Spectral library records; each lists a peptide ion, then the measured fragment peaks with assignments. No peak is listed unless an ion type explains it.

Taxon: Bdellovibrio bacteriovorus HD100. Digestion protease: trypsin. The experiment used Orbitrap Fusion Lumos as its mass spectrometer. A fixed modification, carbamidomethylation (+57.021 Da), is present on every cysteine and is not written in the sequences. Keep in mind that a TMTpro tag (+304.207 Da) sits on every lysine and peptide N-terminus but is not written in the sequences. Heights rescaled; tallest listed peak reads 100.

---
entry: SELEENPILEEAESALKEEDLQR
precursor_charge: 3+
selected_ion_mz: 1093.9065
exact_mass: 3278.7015
mz_values: [243.134, 244.093, 303.177, 305.215, 392.247, 416.261, 453.271, 521.288, 531.287, 634.372, 660.331, 735.419, 746.915, 763.418, 789.374, 846.957, 847.462, 892.457, 978.511, 1006.500, 1088.238, 1103.551, 1137.614, 1138.108, 1216.641, 1221.681, 1329.725, 1492.829, 1621.863, 1622.878, 1692.908, 1693.904, 1821.965]
intensity_values: [8, 8, 9, 12, 14, 57, 9, 25, 18, 29, 17, 8, 8, 43, 17, 11, 13, 41, 8, 100, 23, 8, 14, 27, 21, 12, 14, 15, 10, 13, 9, 11, 8]
assignment: ["internal-EL", "internal-EN", "y2+", "tag ion", "b1+", "y3+", "internal-PILE", "b2+", "y4+", "b3+", "y5+", "a4+", "y10++", "b4+", "y6+", "y12++", "y12++ isotope", "b5+", "a6+", "b6+", "prec-NH3+++", "b7+", "y17++", "y17++ isotope", "b8+", "y7+", "b9+", "y10+", "y11+", "y11+ isotope", "y12+", "y12+ isotope", "y13+"]
Estimated probability: 0.99

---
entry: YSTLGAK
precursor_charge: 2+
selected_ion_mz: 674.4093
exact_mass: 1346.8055
mz_values: [305.214, 440.283, 451.320, 468.278, 522.357, 527.314, 555.309, 579.378, 628.365, 638.345, 656.355, 665.404, 692.463, 741.445, 751.429, 769.441, 793.510, 826.463, 862.536, 869.505, 880.541, 897.499]
intensity_values: [30, 24, 66, 62, 32, 7, 33, 100, 10, 16, 46, 12, 34, 16, 12, 62, 26, 42, 4, 5, 59, 39]
assignment: ["tag ion", "a1+", "y1+", "b1+", "y2+", "a2+", "b2+", "y3+", "a3+", "b3-H2O+", "b3+", "prec-H2O++", "y4+", "a4+", "b4-H2O+", "b4+", "y5+", "b5+", "y6-H2O+", "a6+", "y6+", "b6+"]
Estimated probability: 0.99